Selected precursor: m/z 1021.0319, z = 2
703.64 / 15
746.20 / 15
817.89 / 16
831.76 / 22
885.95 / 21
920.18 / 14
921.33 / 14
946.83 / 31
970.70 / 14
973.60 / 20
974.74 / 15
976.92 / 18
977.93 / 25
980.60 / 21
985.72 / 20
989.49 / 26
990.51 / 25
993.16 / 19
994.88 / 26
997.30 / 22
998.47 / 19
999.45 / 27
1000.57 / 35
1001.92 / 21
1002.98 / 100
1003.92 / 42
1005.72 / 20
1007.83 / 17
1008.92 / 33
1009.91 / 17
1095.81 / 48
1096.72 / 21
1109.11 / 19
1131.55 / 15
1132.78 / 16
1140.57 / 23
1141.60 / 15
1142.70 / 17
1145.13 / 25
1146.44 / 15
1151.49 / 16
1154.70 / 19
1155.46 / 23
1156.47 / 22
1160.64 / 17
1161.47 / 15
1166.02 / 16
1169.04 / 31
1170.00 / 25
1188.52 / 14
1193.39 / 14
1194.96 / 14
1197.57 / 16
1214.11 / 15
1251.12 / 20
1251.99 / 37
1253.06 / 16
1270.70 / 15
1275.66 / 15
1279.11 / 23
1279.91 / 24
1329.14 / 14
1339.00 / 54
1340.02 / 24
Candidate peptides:
1. AEQFNISGVTYSLTQGVVK | 0.90
Mods: none; Calculated monoisotopic mass: 2040.0528 Da; Error: -1.7 ppm; Matched intensity: 23%; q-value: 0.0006; Observed mass: 2040.049 Da
Identified fragments: b6 at 703.64 | y8 at 831.76 | b9 at 946.83 | y18^2 at 985.72 | y9 at 994.88 | y10 at 1095.81 | y10 iso1 at 1096.72 | y11 at 1194.96 | y12 at 1251.99 | y12 iso1 at 1253.06 | y13 at 1339.00 | y13 iso1 at 1340.02

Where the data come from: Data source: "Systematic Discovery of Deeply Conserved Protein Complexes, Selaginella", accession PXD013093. Biological source: Selaginella moellendorffii. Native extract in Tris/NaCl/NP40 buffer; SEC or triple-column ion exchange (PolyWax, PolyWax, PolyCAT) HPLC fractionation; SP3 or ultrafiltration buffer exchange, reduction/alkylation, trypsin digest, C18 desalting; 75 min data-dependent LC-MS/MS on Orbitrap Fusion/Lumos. Peptides were produced with trypsin as the protease. Source instrument: Orbitrap Fusion Lumos. MS2 resolution: low (0.5 m/z tolerance).